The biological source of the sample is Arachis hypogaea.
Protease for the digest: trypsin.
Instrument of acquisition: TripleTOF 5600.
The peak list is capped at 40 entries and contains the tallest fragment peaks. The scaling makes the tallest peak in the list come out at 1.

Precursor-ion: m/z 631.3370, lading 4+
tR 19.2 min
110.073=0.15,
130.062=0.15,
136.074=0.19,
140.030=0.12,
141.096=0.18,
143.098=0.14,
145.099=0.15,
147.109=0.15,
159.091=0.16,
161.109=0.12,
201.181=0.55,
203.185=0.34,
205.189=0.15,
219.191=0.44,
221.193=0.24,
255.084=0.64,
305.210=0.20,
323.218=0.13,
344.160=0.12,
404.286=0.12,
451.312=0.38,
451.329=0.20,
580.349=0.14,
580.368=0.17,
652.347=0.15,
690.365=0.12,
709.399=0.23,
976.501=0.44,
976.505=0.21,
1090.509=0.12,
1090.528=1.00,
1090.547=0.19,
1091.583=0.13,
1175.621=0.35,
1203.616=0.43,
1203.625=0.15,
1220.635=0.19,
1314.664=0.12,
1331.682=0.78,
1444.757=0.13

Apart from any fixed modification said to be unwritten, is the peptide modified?
Yes, the peptide carries an iTRAQ 8-plex tag on the N-terminus and an iTRAQ 8-plex tag on K16.

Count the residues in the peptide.
16 residues.

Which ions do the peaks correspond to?
451.312 (y1 +K(+304.21)), 580.368 (y2 +E), 709.399 (y3 +E), 404.286 (b1 +(+304.21)-V), 976.501 (b6), 1090.547 (b7 +N), 1203.625 (b8 +L), 1331.682 (b9 +Q), 1444.757 (b10 +L), 1314.664 (b9-NH3), 305.210 (intact tag)

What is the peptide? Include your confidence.
(+304.21)-VDRDADNLQLQQLEEK(+304.21) (99%)

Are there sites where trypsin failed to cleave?
Total missed: 1 (after R3).

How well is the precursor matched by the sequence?
Referenced to the computed m/z of 631.3472, the error is -16.2 ppm.